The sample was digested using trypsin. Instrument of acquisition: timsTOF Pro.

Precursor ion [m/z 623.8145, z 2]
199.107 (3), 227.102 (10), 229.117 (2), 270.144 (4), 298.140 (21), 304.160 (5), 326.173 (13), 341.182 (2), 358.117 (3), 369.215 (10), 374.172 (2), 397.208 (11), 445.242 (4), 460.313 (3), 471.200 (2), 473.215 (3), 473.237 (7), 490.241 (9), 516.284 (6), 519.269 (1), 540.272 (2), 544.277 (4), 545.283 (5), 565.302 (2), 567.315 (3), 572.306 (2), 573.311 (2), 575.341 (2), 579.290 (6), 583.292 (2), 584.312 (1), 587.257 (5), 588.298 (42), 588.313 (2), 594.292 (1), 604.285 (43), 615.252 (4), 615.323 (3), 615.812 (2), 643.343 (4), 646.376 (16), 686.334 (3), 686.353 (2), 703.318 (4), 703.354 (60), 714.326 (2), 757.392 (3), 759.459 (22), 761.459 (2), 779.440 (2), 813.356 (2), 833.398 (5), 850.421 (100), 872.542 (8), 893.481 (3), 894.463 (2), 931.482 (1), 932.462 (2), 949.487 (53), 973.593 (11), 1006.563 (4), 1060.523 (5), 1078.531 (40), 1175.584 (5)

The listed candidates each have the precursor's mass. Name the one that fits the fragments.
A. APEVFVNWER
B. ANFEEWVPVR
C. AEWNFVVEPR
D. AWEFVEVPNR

It is A, APEVFVNWER. Matched b and y ions by option: 14 for A, 2 for B, 2 for C and 2 for D.

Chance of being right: 0.99
Identified fragments: 304.160 [y2], 490.241 [y3], 604.285 [y4], 703.354 [y5], 850.421 [y6], 949.487 [y7], 1078.531 [y8], 1175.584 [y9], 588.298 [y9 2+], 298.140 [b3], 397.208 [b4], 544.277 [b5], 643.343 [b6], 757.392 [b7], 473.215 [y3-NH3], 587.257 [y4-NH3], 833.398 [y6-NH3], 931.482 [y7-H2O], 932.462 [y7-NH3], 1060.523 [y8-H2O], 579.290 [y9-H2O 2+], 270.144 [a3], 369.215 [a4], 516.284 [a5], 199.107 [internal-PE-CO], 227.102 [internal-PE], 229.117 [internal-EV], 326.173 [internal-PEV], 473.237 [internal-PEVF], 572.306 [internal-PEVFV], 686.353 [internal-PEVFVN]